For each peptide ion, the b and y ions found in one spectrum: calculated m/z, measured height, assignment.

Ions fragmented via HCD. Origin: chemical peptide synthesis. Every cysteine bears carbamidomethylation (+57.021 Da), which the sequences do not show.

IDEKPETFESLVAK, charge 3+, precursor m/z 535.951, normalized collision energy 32
147.113 <17> = y_1
218.150 <42> = y_2
229.118 <27> = b_2
317.218 <20> = y_3
358.161 <4> = b_3
397.226 <3> = y_7^2+
407.203 <2> = b_7^2+
430.302 <8> = y_4
486.256 <3> = b_4
517.334 <38> = y_5
560.798 <35> = y_10^2+
588.775 <2> = b_10^2+
624.845 <34> = y_11^2+
646.377 <41> = y_6
689.367 <19> = y_12^2+
712.351 <5> = b_6
746.880 <78> = y_13^2+
793.445 <19> = y_7
813.399 <14> = b_7
894.493 <15> = y_8
960.467 <3> = b_8
1023.536 <7> = y_9
1120.589 <100> = y_10
1176.542 <4> = b_10
1248.683 <1> = y_11

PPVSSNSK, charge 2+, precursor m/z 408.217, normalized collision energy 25
147.113 <8> = y_1
195.113 <3> = b_2
234.145 <4> = y_2
294.181 <3> = b_3
359.690 <100> = y_7^2+
435.220 <3> = y_4
522.252 <25> = y_5
582.288 <5> = b_6
621.320 <20> = y_6
669.320 <5> = b_7
718.373 <85> = y_7

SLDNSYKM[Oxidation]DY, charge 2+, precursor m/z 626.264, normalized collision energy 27
182.081 <37> = y_1
201.123 <100> = b_2
297.108 <26> = y_2
316.150 <38> = b_3
368.155 <1> = y_5^2+
430.193 <7> = b_4
444.144 <21> = y_3
468.692 <1> = y_7^2+
517.225 <13> = b_5
535.727 <10> = b_9^2+
572.238 <44> = y_4
582.747 <3> = y_9^2+
680.289 <3> = b_6
735.302 <29> = y_5
808.384 <3> = b_7
822.334 <29> = y_6
936.377 <27> = y_7
955.419 <8> = b_8
1051.404 <72> = y_8
1070.446 <17> = b_9

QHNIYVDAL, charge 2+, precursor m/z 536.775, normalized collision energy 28
132.102 <91> = y_1
203.139 <70> = y_2
266.125 <24> = b_2
318.166 <13> = y_3
328.661 <21> = b_5^2+
380.168 <16> = b_3
417.234 <14> = y_4
435.709 <30> = b_7^2+
493.252 <67> = b_4
656.315 <100> = b_5
755.383 <51> = b_6
870.410 <63> = b_7
941.448 <58> = b_8

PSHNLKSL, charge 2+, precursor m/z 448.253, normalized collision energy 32
110.071 <73> = immonium H
132.102 <57> = y_1
185.092 <30> = b_2
219.134 <100> = y_2
322.151 <21> = b_3
339.190 <35> = b_6^2+
347.229 <22> = y_3
356.211 <98> = y_6^2+
382.706 <22> = b_7^2+
399.727 <18> = y_7^2+
436.194 <39> = b_4
460.313 <12> = y_4
549.278 <53> = b_5
574.356 <25> = y_5
677.373 <15> = b_6
711.415 <37> = y_6
798.447 <12> = y_7

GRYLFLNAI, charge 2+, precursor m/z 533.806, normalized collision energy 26
132.102 <35> = y_1
203.139 <39> = y_2
214.130 <3> = b_2
317.182 <10> = y_3
319.176 <2> = b_5^2+
375.719 <13> = b_6^2+
377.193 <2> = b_3
430.266 <3> = y_4
432.740 <22> = b_7^2+
468.259 <36> = b_8^2+
490.277 <23> = b_4
577.334 <1> = y_5
637.346 <59> = b_5
750.430 <66> = b_6
864.473 <100> = b_7
935.510 <64> = b_8

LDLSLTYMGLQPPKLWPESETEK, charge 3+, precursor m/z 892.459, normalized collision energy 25
147.113 <3> = y_1
229.118 <22> = b_2
342.202 <16> = b_3
429.234 <20> = b_4
542.318 <7> = b_5
593.278 <3> = y_5
643.366 <6> = b_6
720.872 <60> = y_12^2+
784.901 <3> = y_13^2+
806.429 <6> = b_7
819.373 <18> = y_7
841.443 <7> = y_14^2+
869.954 <47> = y_15^2+
935.474 <43> = y_16^2+
937.470 <10> = b_8
994.491 <3> = b_9
1005.452 <6> = y_8
1017.006 <60> = y_17^2+
1067.530 <100> = y_18^2+
1107.575 <3> = b_10
1124.072 <43> = y_19^2+
1167.588 <52> = y_20^2+
1200.611 <3> = b_21^2+
1224.130 <18> = y_21^2+
1235.634 <6> = b_11
1281.643 <9> = y_22^2+
1440.737 <16> = y_12

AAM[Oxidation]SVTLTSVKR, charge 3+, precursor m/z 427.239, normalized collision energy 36
143.081 <29> = b_2
175.119 <40> = y_1
245.161 <5> = y_4^2+
290.117 <6> = b_3
295.685 <10> = y_5^2+
303.214 <14> = y_2
352.227 <5> = y_6^2+
402.282 <16> = y_3
402.751 <14> = y_7^2+
452.285 <2> = y_8^2+
489.314 <50> = y_4
590.362 <100> = y_5
703.446 <38> = y_6
804.494 <85> = y_7
903.562 <13> = y_8
990.594 <13> = y_9

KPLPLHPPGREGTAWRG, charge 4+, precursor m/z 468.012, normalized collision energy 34
226.155 <1> = b_2
339.239 <3> = b_3
343.721 <2> = b_6^2+
362.853 <2> = y_10^3+
395.204 <19> = y_11^3+
436.292 <2> = b_4
440.890 <14> = y_12^3+
489.257 <2> = y_4
495.249 <3> = y_9^2+
510.936 <20> = y_14^3+
543.776 <47> = y_10^2+
548.630 <6> = y_15^3+
549.376 <10> = b_5
580.981 <3> = y_16^3+
592.302 <100> = y_11^2+
647.326 <1> = y_6
660.831 <14> = y_12^2+
686.435 <4> = b_6
717.373 <4> = y_13^2+
765.900 <37> = y_14^2+
822.442 <2> = y_15^2+

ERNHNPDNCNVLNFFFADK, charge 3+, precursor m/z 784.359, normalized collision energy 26
147.113 <17> = y_1
262.140 <6> = y_2
326.152 <17> = b_5^2+
333.177 <22> = y_3
432.191 <33> = b_7^2+
480.245 <17> = y_4
489.213 <17> = b_8^2+
537.253 <28> = b_4
569.228 <22> = b_9^2+
626.250 <83> = b_10^2+
627.314 <11> = y_5
651.296 <83> = b_5
675.784 <100> = b_11^2+
732.326 <17> = b_12^2+
774.382 <17> = y_6
789.347 <17> = b_13^2+
850.891 <67> = y_14^2+
862.882 <17> = b_14^2+
863.375 <28> = b_7
888.425 <61> = y_7
907.912 <22> = y_15^2+
936.416 <22> = b_15^2+
977.418 <11> = b_8
1001.509 <83> = y_8
1009.950 <22> = b_16^2+
1100.578 <22> = y_9
1102.982 <11> = b_18^2+
1214.620 <17> = y_10
1374.651 <11> = y_11
1488.694 <22> = y_12

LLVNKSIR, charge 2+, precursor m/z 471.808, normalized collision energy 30
175.119 <8> = y_1
227.175 <49> = b_2
288.203 <2> = y_2
309.190 <13> = y_5^2+
326.244 <3> = b_3
358.724 <38> = y_6^2+
375.235 <16> = y_3
415.266 <40> = y_7^2+
503.330 <18> = y_4
617.373 <67> = y_5
716.441 <100> = y_6
829.525 <11> = y_7

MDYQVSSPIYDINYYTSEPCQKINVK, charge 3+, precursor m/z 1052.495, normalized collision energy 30
147.113 <4> = y_1
246.181 <8> = y_2
247.075 <59> = b_2
360.224 <29> = y_3
410.138 <47> = b_3
473.308 <16> = y_4
493.776 <3> = y_8^2+
538.197 <61> = b_4
601.403 <14> = y_5
637.265 <41> = b_5
724.297 <3> = b_6
729.462 <3> = y_6
811.329 <3> = b_7
872.422 <11> = y_14^2+
928.964 <14> = y_15^2+
986.545 <100> = y_8
1021.466 <4> = b_9
1068.009 <27> = y_17^2+
1115.588 <16> = y_9
1173.078 <66> = y_19^2+
1202.620 <34> = y_10
1216.594 <24> = y_20^2+
1260.110 <58> = y_21^2+
1303.667 <35> = y_11
1309.644 <22> = y_22^2+
1466.731 <39> = y_12
1629.794 <15> = y_13
1743.837 <13> = y_14
1856.921 <4> = y_15

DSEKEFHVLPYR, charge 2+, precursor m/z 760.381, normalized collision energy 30
175.119 <26> = y_1
203.066 <6> = b_2
332.109 <2> = b_3
338.182 <3> = y_2
435.235 <100> = y_3
460.204 <9> = b_4
530.782 <8> = y_8^2+
548.319 <71> = y_4
589.246 <34> = b_5
594.830 <38> = y_9^2+
647.388 <56> = y_5
659.351 <9> = y_10^2+
702.867 <23> = y_11^2+
736.315 <15> = b_6
784.446 <85> = y_6
873.374 <19> = b_7
931.515 <81> = y_7
972.442 <25> = b_8
1060.557 <68> = y_8
1085.526 <27> = b_9
1188.652 <14> = y_9